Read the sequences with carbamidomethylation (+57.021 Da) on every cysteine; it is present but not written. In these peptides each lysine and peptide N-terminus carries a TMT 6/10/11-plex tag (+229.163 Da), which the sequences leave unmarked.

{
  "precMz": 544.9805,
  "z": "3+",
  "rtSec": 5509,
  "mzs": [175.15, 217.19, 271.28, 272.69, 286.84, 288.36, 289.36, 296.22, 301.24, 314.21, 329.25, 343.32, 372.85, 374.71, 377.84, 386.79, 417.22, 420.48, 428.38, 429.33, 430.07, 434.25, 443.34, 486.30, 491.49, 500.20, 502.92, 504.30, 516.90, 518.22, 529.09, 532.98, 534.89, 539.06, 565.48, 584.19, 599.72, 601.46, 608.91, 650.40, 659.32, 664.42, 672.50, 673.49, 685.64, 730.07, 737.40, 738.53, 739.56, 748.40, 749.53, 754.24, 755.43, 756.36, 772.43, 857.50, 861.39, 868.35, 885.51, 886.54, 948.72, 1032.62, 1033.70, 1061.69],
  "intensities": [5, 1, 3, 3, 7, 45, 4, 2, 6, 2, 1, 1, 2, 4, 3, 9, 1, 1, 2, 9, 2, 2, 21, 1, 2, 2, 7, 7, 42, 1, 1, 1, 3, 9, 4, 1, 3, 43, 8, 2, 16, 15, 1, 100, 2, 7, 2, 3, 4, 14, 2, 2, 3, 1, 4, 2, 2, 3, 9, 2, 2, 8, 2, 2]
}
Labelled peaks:
175.15	y1
288.36	y2
504.30	y4
601.46	y5
301.24	y5^2
748.40	y6
374.71	y6^2
1061.69	y9
443.34	b2
286.84	b3^2
772.43	b5
386.79	b5^2
885.51	b6
1032.62	b7
516.90	b7^2
565.48	b8^2
608.91	b9^2
673.49	b10^2
730.07	b11^2
271.28	y2-NH3
755.43	b5-NH3
434.25	b6-H2O^2
664.42	b10-H2O^2
539.06	prec-H2O^3
749.53	y6 13C
756.36	b5-NH3 13C
886.54	b6 13C
1033.70	b7 13C
Possible peptides:
- RGELSIFPSEIR (secure)
Modifications: only the fixed ones | Elemental formula: C70[13C]4H122N19[15N]O21 | Calculated mass: 1631.9198 Da | Mass error: -0.1 ppm | Cleavages seen: 9 of 11 | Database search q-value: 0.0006 | Taxon: Paratrimastix pyriformis | Neutral mass: 1631.920 Da

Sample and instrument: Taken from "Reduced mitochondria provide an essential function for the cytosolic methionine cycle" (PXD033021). The sample material stems from Paratrimastix pyriformis. The peptides come from proteins digested with trypsin. Instrument: Orbitrap Fusion; fragmentation: CID. MS2 resolution: low (0.5 m/z tolerance).